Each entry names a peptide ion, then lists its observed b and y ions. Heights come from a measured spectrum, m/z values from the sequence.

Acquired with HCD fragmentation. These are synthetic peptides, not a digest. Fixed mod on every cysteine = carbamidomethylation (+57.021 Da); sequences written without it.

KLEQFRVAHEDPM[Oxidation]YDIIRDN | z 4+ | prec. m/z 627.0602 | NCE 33
133.061 7532 y1
242.186 966 b2
404.189 1439 y3
451.902 5673 b11^3
484.253 1675 b12^3
517.273 3326 y4
533.265 1130 b13^3
555.314 2431 b9^2
576.771 3027 y9^2
619.836 1502 b10^2
630.357 4650 y5
677.349 10000 b11^2
725.875 1688 b12^2
745.384 5151 y6
799.393 1984 b13^2
908.447 4274 y7

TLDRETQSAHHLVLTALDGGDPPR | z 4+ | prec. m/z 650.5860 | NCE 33
175.119 1377 y1
185.116 330 y3^2
215.139 426 b2
272.172 411 y2
369.224 10000 y3
413.706 134 y8^2
426.206 210 b11^3
463.901 220 b12^3
484.251 515 y4
486.267 152 b4
487.600 568 y14^3
496.923 402 b13^3
534.618 264 b14^3
541.273 656 y5
556.291 179 y11^2
568.301 744 b15^3
570.276 394 b10^2
585.976 176 y17^3
591.980 395 b16^3
598.294 3000 y6
615.310 233 b5
638.805 2961 b11^2
695.347 3489 b12^2
705.359 197 y20^3
713.321 3706 y7
730.896 402 y14^2
744.881 4778 b13^2
799.426 254 y15^2
801.423 2253 b14^2
826.405 685 y8
851.947 816 b15^2
878.460 1938 y17^2
887.466 1532 b16^2
897.442 255 y9
1002.485 271 b9
1139.544 637 b10

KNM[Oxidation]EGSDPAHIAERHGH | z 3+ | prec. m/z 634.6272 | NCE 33
156.077 1608 y1
213.098 979 y2
243.145 335 b2
350.157 539 y3
389.655 124 b7^2
390.181 200 b3
410.215 933 y7^2
438.182 318 b8^2
478.744 3616 y8^2
506.258 767 y4
514.263 537 y9^2
542.230 2786 b10^2
562.789 10000 y10^2
598.772 619 b11^2
620.302 330 y11^2
634.290 375 b12^2
635.301 7510 y5
692.329 1470 y13^2
706.338 6138 y6
756.851 1082 y14^2
778.304 4148 b7
819.422 4038 y7
830.368 962 y15^2
845.392 208 b15^2
873.902 381 b16^2
887.390 1589 y16^2
946.393 1931 b9
956.481 857 y8
1027.518 146 y9
1124.571 475 y10

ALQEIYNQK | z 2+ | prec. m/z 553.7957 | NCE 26
147.113 585 y1
185.128 4087 b2
275.171 814 y2
313.187 2455 b3
333.184 710 y5^2
389.214 3635 y3
442.230 2404 b4
461.735 3525 y7^2
518.277 929 y8^2
552.278 8184 y4
555.314 786 b5
665.362 5312 y5
718.377 203 b6
794.404 10000 y6
922.463 8110 y7
960.479 55 b8
1035.547 115 y8

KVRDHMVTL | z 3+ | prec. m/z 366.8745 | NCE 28
132.102 10000 y1
228.171 1102 b2
233.150 2421 y2
318.682 2381 b5^2
384.203 7913 b6^2
433.737 5433 b7^2
484.261 2449 b8^2
485.761 803 y8^2
636.358 1430 b5
767.398 1000 b6

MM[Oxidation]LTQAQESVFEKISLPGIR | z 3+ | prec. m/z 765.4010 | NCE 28
175.119 448 y1
279.083 7124 b2
392.167 4446 b3
442.277 2781 y4
493.215 1235 b4
506.811 320 y9^2
555.361 665 y5
580.345 709 y10^2
629.880 278 y11^2
642.393 2932 y6
673.396 1029 y12^2
692.311 304 b6
755.477 2129 y7
801.946 1910 y14^2
837.465 4932 y15^2
883.572 767 y8
901.494 4807 y16^2
952.018 10000 y17^2
1008.560 9526 y18^2
1012.615 447 y9
1082.078 498 y19^2
1159.683 890 y10
1345.784 414 y12